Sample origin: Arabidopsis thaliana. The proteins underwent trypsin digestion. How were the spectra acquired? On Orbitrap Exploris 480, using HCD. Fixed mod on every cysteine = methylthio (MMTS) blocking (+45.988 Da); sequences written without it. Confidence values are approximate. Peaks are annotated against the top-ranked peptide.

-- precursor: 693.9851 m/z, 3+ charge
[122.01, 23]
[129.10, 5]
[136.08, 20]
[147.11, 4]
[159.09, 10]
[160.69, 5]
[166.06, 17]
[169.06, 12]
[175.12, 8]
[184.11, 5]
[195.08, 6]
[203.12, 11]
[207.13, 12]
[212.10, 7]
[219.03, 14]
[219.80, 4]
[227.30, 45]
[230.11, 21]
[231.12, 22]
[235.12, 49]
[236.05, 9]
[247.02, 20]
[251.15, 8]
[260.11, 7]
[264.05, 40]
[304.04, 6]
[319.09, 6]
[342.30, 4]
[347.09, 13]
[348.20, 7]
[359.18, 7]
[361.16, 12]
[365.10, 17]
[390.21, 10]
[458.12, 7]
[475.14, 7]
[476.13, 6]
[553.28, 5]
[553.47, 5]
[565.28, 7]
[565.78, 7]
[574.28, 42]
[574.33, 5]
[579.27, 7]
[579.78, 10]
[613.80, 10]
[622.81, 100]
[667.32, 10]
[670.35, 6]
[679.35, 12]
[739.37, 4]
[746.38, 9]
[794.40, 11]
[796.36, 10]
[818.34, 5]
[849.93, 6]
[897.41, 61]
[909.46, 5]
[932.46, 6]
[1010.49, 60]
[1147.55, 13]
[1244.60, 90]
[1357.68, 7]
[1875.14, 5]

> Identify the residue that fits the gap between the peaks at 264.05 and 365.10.
A gap of 101.05 fits threonine (T), residue mass 101.05.

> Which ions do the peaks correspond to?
{"y_1 +R": 175.12, "y_4 +GAS": 390.21, "y_5 +Y": 553.28, "y_6 +N": 667.32, "y_7 +E": 796.36, "y_8 +T": 897.41, "y_9 +L": 1010.49, "y_10 +H": 1147.55, "y_10++": 574.28, "y_11 +P": 1244.60, "y_11++": 622.81, "y_12 +I": 1357.68, "y_12++": 679.35, "y_14++ +MV": 794.40, "b_2 +CN": 264.05, "b_3 +T": 365.10, "y_10-H2O++": 565.28, "y_11-H2O++": 613.80, "y_12-H2O++": 670.35, "y_15-NH3++": 849.93, "b_2-NH3": 247.02, "b_3-H2O": 347.09, "b_4-H2O": 475.14, "b_4-NH3": 476.13, "b_7-H2O": 818.34, "a_1": 122.01, "a_2": 236.05, "MV-CO internal": 203.12, "PH-CO internal": 207.13, "TQ-H2O internal": 212.10, "TQ internal": 230.11, "MV internal": 231.12, "PH internal": 235.12, "HL internal": 251.15, "QM internal": 260.11, "IPH internal": 348.20, "QMV internal": 359.18, "TQM internal": 361.16, "immonium Y": 136.08, "y_10-H2O++ M+1": 565.78}

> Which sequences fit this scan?
CNTQMVIPHLTENYGASR, firm, 99%

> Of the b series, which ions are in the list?
b2 and b3.

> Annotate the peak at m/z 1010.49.
The ion y_9 gives the peak at m/z 1010.49; it corresponds to the last 9 residues (LTENYGASR), charge 1+.

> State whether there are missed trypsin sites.
Missed sites: 0.

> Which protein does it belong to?
Ubiquitin-activating enzyme E1 2 (UBA2, P92974), residues 626 to 643; number of other genes with the same peptide: 1.